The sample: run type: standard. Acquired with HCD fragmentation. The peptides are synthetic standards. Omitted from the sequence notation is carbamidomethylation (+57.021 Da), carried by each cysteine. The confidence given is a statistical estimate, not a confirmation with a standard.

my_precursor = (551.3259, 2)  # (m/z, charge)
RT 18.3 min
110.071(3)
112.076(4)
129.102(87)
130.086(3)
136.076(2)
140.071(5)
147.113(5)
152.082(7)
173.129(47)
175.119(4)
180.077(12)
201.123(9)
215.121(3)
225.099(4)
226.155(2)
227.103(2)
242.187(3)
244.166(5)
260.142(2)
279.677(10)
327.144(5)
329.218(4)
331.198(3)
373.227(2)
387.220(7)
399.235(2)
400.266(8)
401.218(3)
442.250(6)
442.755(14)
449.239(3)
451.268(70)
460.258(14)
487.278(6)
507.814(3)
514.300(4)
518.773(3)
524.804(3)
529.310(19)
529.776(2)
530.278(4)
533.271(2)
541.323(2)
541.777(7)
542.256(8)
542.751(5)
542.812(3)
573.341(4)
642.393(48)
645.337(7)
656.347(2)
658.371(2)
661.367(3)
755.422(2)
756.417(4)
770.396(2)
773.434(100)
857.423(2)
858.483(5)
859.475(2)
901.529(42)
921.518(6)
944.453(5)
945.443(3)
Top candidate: SIKMIERPK (confidence 0.99)
Formula: C48H88N14O13S; Calculated mass: 1100.6376 Da; Observed mass: 1100.637 Da
Explained peaks:
- y1-18, 129.102
- y1-17, 130.086
- y1, 147.113
- a2, 173.129
- b2, 201.123
- y2-18, 226.155
- internal IK, 242.187
- y2, 244.166
- internal KM, 260.142
- b3, 329.218
- internal IKM, 373.227
- y6^2+, 387.220
- internal IER, 399.235
- y3, 400.266
- b4-18, 442.250
- y7-17^2+, 442.755
- y7^2+, 451.268
- b4, 460.258
- y8^2+, 507.814
- y4, 529.310
- internal MIER, 530.278
- precursor-17^2+, 542.812
- b5, 573.341
- y5, 642.393
- y6-18, 755.422
- y6, 773.434
- b7, 858.483
- y7, 901.529